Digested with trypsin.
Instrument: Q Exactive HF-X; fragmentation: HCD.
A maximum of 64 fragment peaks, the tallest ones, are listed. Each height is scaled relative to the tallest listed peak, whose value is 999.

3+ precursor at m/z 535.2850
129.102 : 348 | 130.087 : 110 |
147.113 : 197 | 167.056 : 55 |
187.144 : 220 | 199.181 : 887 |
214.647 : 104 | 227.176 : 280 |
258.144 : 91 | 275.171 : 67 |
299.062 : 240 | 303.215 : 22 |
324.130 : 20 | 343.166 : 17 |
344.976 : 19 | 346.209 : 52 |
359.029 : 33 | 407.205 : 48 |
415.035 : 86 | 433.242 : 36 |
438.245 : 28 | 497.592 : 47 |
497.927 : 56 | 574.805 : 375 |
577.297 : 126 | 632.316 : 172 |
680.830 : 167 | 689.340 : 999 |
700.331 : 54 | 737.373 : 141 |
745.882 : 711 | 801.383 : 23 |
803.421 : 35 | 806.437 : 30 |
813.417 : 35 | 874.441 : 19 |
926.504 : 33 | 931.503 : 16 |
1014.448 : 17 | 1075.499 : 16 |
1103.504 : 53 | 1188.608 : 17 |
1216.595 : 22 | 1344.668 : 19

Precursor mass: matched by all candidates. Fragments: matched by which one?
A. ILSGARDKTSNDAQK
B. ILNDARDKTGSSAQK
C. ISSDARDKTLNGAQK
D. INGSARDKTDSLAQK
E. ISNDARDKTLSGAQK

It is B, ILNDARDKTGSSAQK. Matched ions (b and y): 6 for A, 12 for B, 4 for C, 4 for D and 4 for E.

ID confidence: very high
Fragment matches:
y1-H2O+ 129.102
y1-NH3+ 130.087
y1+ 147.113
a2+ 199.181
b2+ 227.176
y2-NH3+ 258.144
y2+ 275.171
y3+ 346.209
y4+ 433.242
y14+++ 497.592
y14+++ iso1 497.927
y11++ 574.805
y6+ 577.297
y12++ 632.316
y13-NH3++ 680.830
y13++ 689.340
y14-NH3++ 737.373
y14++ 745.882
y8+ 806.437
b8+ 926.504